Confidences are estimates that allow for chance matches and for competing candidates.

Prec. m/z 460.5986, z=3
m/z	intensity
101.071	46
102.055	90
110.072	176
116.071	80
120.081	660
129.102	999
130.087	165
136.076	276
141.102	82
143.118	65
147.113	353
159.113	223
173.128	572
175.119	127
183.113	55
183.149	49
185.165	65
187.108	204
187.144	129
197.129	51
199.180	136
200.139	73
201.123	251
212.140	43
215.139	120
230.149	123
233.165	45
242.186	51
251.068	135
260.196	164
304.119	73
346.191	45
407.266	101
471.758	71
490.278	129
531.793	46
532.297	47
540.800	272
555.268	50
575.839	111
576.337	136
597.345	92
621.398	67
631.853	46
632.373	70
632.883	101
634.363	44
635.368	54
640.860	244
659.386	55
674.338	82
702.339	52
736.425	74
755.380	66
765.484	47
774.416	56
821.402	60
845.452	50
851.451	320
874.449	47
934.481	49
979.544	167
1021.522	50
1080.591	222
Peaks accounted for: y1 +K = 147.113; y2 +L = 260.196; y3 +F = 407.266; y5 +TL = 621.398; y6 +D = 736.425; y7 +D = 851.451; y8 +K = 979.544; y8++ = 490.278; y9 +T = 1080.591; y9++ = 540.800; y10++ +I = 597.345; y11++ +S = 640.860; b2 +VS = 187.108; y1-H2O = 129.102; y1-NH3 = 130.087; y2-H2O = 242.186; y9-H2O++ = 531.793; y11-H2O++ = 631.853; a2 = 159.113; internal SI-CO = 173.128; internal SI-H2O = 183.113; internal IT-CO = 187.144; internal IT-H2O = 197.129; internal SI = 201.123; internal TK-H2O = 212.140; internal IT = 215.139; internal TK = 230.149; Imm-F = 120.081; y9-H2O++ isotope = 532.297
Plausible peptides: {"VSITKDDTLFLK": 0.99}
Mods: none
Calculated mass: 1378.7708 Da
Error: +2.3 ppm
Intensity explained: 68%
Cleavages seen: 10 of 11
Precursor neutral mass: 1378.774 Da
Termini: one end was not made by the enzyme
Residues whose order the peaks leave open: T8-L9

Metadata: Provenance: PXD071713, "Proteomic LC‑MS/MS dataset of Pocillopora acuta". This sample is of Pocillopora acuta origin. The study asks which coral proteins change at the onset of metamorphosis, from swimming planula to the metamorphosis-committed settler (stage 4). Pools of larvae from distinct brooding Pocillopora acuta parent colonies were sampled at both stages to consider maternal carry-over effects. Conditions of this sample: material: whole larvae (pool of 10); time: planula larva. Cleaved with trypsin. Acquired on Q Exactive HF with HCD.